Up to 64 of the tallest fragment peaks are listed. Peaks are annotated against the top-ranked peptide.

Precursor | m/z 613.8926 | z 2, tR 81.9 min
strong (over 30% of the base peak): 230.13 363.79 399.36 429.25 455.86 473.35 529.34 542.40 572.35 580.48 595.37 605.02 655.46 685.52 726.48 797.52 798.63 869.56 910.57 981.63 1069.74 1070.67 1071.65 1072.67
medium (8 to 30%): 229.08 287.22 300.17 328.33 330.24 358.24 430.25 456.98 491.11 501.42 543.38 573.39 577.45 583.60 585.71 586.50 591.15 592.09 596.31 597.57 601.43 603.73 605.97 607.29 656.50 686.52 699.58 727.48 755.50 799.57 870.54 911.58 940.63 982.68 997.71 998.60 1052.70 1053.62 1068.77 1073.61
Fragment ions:
y(4): 430.25
y(5): 501.42
y(6): 572.35
y(7): 685.52
y(9): 869.56
y(10): 940.63
b(1): 287.22
b(2): 358.24
b(3): 429.25
b(4): 542.40
b(5): 655.46
b(6): 726.48
b(7): 797.52
b(8): 910.57
b(9): 981.63
b(10): 1052.70
y(3)-NH3: 300.17
a(2): 330.24
parent-H2O²⁺: 605.02
b(4) 13C: 543.38
y(6) 13C: 573.39
b(5) 13C: 656.50
y(7) 13C: 686.52
b(6) 13C: 727.48
y(9) 13C: 870.54
b(8) 13C: 911.58
b(9) 13C: 982.68
b(10) 13C: 1053.62
Hits: {"(+229.16)-GAALLAALAAR": 0.99}
Modifications: a TMT 6/10/11-plex tag on the N-terminus; Molecular formula: C52[13C]4H100N15[15N]O14; Precursor error: -0.2 ppm; Explained intensity: 46%; Bonds covered: 10 of 10; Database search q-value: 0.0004; Measured neutral mass: 1225.771 Da; Order not shown by the fragments: none

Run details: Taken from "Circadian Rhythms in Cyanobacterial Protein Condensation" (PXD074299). Sampled organism(s): Synechococcus elongatus PCC 7942 = FACHB-805. Sample details: strain: PCC 7942; time: dusk; extract: soluble supernatant fraction. Enzyme: trypsin. Instrument used: Orbitrap Fusion Lumos. Fragmentation used: CID. Low-resolution MS/MS; allow 0.5 m/z on fragment masses.